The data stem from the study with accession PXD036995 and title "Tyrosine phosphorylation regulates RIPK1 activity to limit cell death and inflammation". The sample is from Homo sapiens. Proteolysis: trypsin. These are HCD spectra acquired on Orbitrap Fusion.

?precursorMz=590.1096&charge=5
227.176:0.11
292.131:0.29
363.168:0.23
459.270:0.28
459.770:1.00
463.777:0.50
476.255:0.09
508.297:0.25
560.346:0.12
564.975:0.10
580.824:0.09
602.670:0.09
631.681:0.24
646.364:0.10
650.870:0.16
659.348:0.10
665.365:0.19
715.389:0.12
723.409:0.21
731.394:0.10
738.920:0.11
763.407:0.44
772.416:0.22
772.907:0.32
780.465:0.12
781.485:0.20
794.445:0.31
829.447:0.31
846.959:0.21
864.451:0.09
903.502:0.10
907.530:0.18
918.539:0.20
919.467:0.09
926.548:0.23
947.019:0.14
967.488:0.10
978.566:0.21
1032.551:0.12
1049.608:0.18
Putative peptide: YQAIFDNTTSLTDK(+57.02)HLDPIRENLGK, probability 0.35
Neutral mass: 2945.512 Da
Peaks accounted for:
227.176:0.11 [?]
292.131:0.29 [b2]
363.168:0.23 [b3]
459.270:0.28 [?]
459.770:1.00 [?]
463.777:0.50 [y8^2]
476.255:0.09 [b4]
508.297:0.25 [?]
560.346:0.12 [?]
564.975:0.10 [y14^3]
580.824:0.09 [?]
602.670:0.09 [y15^3]
631.681:0.24 [y16^3]
646.364:0.10 [y11^2]
650.870:0.16 [?]
659.348:0.10 [?]
665.365:0.19 [y17^3]
715.389:0.12 [?]
723.409:0.21 [?]
731.394:0.10 [?]
738.920:0.11 [y12^2]
763.407:0.44 [?]
772.416:0.22 [?]
772.907:0.32 [?]
780.465:0.12 [?]
781.485:0.20 [?]
794.445:0.31 [?]
829.447:0.31 [?]
846.959:0.21 [y14^2]
864.451:0.09 [?]
903.502:0.10 [y15^2]
907.530:0.18 [?]
918.539:0.20 [?]
919.467:0.09 [?]
926.548:0.23 [y8]
947.019:0.14 [y16^2]
967.488:0.10 [?]
978.566:0.21 [?]
1032.551:0.12 [?]
1049.608:0.18 [?]